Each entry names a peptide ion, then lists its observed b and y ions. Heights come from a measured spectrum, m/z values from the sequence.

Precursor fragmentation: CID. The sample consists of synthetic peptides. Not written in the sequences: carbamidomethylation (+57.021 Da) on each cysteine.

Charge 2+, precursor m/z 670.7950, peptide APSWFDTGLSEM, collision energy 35
256.129 1 b3
279.101 7 y2
366.133 35 y3
442.208 9 b4
479.217 4 y4
536.238 19 y5
589.277 35 b5
637.286 22 y6
704.304 17 b6
752.313 31 y7
805.352 18 b7
862.373 9 b8
899.382 16 y8
975.457 100 b9
1062.489 27 b10
1085.461 2 y9
1191.532 62 b11
1269.546 1 y11

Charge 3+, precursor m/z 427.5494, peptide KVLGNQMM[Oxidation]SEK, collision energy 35
138.581 1 y2++
147.113 8 y1
171.131 1 b3++
182.097 1 y3++
228.171 7 b2
255.615 6 y4++
256.663 8 b5++
276.155 4 y2
320.692 57 b6++
321.135 57 y5++
341.255 30 b3
363.187 37 y3
385.165 30 y6++
398.276 29 b4
442.186 7 y7++
470.697 29 y8++
503.246 6 b9++
510.223 100 y4
512.319 25 b5
527.239 22 y9++
567.768 20 b10++
576.773 5 y10++
640.378 25 b6
641.263 73 y5
769.322 2 y6
771.418 2 b7
918.454 1 b8
940.386 1 y8
1005.486 1 b9

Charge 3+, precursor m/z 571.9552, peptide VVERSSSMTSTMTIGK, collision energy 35
199.144 11 b2
204.134 8 y2
275.157 4 y5++
286.164 13 b5++
317.218 10 y3
325.681 8 y6++
328.187 5 b3
369.197 10 y7++
373.196 7 b7++
418.266 14 y4
419.721 24 y8++
438.716 24 b8++
484.288 9 b4
485.241 24 y9++
489.240 60 b9++
528.757 25 y10++
532.756 33 b10++
549.307 47 y5
583.280 10 b11++
648.800 16 b12++
650.354 49 y6
658.352 29 b6
693.839 8 y13++
699.324 23 b13++
737.386 65 y7
745.384 28 b7
755.866 17 b14++
758.361 100 y14++
784.376 11 b15++
807.895 6 y15++
838.434 50 y8
876.424 29 b8
969.474 6 y9
977.472 11 b9
1056.506 2 y10
1064.504 2 b10
1143.538 1 y11
1165.552 1 b11

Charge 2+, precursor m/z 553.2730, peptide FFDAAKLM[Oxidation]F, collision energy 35
166.086 3 y1
295.144 34 b2
313.122 5 y2
313.173 5 y5++
397.216 1 b7++
406.205 1 y7++
410.171 23 b3
426.206 7 y3
470.733 26 b8++
479.739 3 y8++
481.208 12 b4
625.338 25 y5
680.340 3 b6
696.375 20 y6
793.424 6 b7
811.402 100 y7
940.460 14 b8
958.470 3 y8

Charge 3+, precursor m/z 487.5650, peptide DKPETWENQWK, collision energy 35
147.113 10 y1
167.100 1 y2++
171.095 4 b3++
231.129 1 y3++
244.129 20 b2
286.140 9 b5++
288.150 16 y4++
333.192 20 y2
341.182 11 b3
352.672 16 y5++
379.179 49 b6++
443.701 49 b7++
445.711 29 y6++
461.251 19 y3
470.225 100 b4
496.235 7 y7++
500.722 6 b8++
560.757 4 y8++
564.751 23 b9++
571.272 34 b5
575.294 75 y4
609.283 28 y9++
657.791 32 b10++
673.330 5 y10++
704.336 76 y5
757.352 21 b6
886.394 5 b7
890.416 7 y6
991.463 1 y7
1000.437 1 b8
1128.496 1 b9

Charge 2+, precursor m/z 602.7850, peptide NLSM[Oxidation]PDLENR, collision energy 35
175.119 1 y1
228.134 14 b2
289.162 4 y2
315.166 4 b3
372.188 1 y6++
418.204 5 y3
445.705 9 y7++
462.202 16 b4
489.221 18 y8++
531.289 4 y4
545.763 6 y9++
559.254 1 b5
646.315 1 y5
674.281 1 b6
743.368 100 y6
787.365 2 b7
890.404 19 y7
916.408 2 b8
977.436 49 y8
1030.451 1 b9
1090.520 1 y9

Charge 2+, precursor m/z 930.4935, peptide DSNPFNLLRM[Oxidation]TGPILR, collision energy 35
288.203 1 y2
317.109 1 b3
401.287 1 y3
414.162 1 b4
480.276 1 y8++
498.340 3 y4
529.275 1 b9++
555.361 7 y5
561.230 1 b5
593.360 1 y10++
650.382 1 y11++
653.316 1 b11++
656.409 4 y6
675.273 1 b6
730.354 1 b13++
772.443 5 y13++
786.896 1 b14++
788.357 2 b7
803.444 3 y7
829.464 2 y14++
843.438 1 b15++
872.980 100 y15++
901.441 4 b8
959.545 1 y8
1057.542 3 b9
1072.630 1 y9
1185.714 1 y10
1204.578 1 b10
1299.757 1 y11
1305.626 2 b11
1362.647 2 b12
1459.700 1 b13
1543.878 1 y13
1572.784 1 b14
1657.921 1 y14
1685.868 3 b15

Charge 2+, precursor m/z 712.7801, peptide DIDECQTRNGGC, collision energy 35
229.118 8 b2
236.070 9 y2
293.091 10 y3
344.145 13 b3
407.134 31 y4
473.188 20 b4
476.690 5 y8++
541.211 13 y9++
563.235 51 y5
566.738 6 b9++
595.249 7 b10++
598.725 100 y10++
623.759 23 b11++
633.218 21 b5
655.267 25 y11++
664.283 43 y6
761.277 16 b6
792.342 25 y7
862.325 31 b7
952.372 44 y8
1018.426 81 b8
1081.415 13 y9
1132.469 27 b9
1189.490 16 b10
1196.442 20 y10
1246.512 40 b11
1309.526 1 y11

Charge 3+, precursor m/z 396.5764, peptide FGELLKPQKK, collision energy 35
138.108 1 y2++
147.113 3 y1
202.137 1 y3++
205.097 20 b2
250.663 5 y4++
275.208 1 y2
314.711 6 y5++
334.140 12 b3
344.705 1 b6++
371.253 21 y6++
403.266 1 y3
427.795 30 y7++
447.224 6 b4
457.261 1 b8++
492.316 74 y8++
500.319 14 y4
520.827 100 y9++
521.308 67 b9++
560.308 5 b5
628.414 2 y5
688.403 1 b6
741.498 1 y6
785.456 1 b7
854.582 1 y7
913.514 1 b8

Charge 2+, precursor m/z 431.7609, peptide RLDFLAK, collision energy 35
147.113 20 y1
218.150 19 y2
270.192 2 b2
297.168 1 y5++
323.190 1 b5++
331.234 3 y3
358.708 1 b6++
385.219 58 b3
478.302 49 y4
532.288 17 b4
593.329 2 y5
645.372 61 b5
706.413 2 y6
716.409 100 b6

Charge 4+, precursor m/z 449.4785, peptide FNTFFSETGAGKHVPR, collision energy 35
170.105 1 y4+++
175.119 2 y1
186.124 1 y3++
254.653 5 y4++
262.119 20 b2
272.172 8 y2
274.496 3 y8+++
308.179 22 y9+++
347.211 4 y6++
351.193 4 y10+++
363.166 7 b3
371.240 3 y3
380.204 27 y11+++
382.730 6 y7++
411.241 36 y8++
429.226 22 y12+++
461.764 67 y9++
475.558 2 b13+++
478.249 19 y13+++
508.299 8 y4
508.581 8 b14+++
510.235 7 b4
511.932 100 y14+++
526.286 34 y10++
549.946 22 y15+++
569.802 47 y11++
643.336 23 y12++
644.304 20 b12++
657.303 5 b5
693.415 1 y6
712.833 2 b13++
716.870 5 y13++
744.335 1 b6
762.367 1 b14++
764.453 1 y7
767.394 1 y14++
821.474 1 y8
824.416 1 y15++
873.378 2 b7
922.522 1 y9
1031.447 1 b9
1159.505 1 b11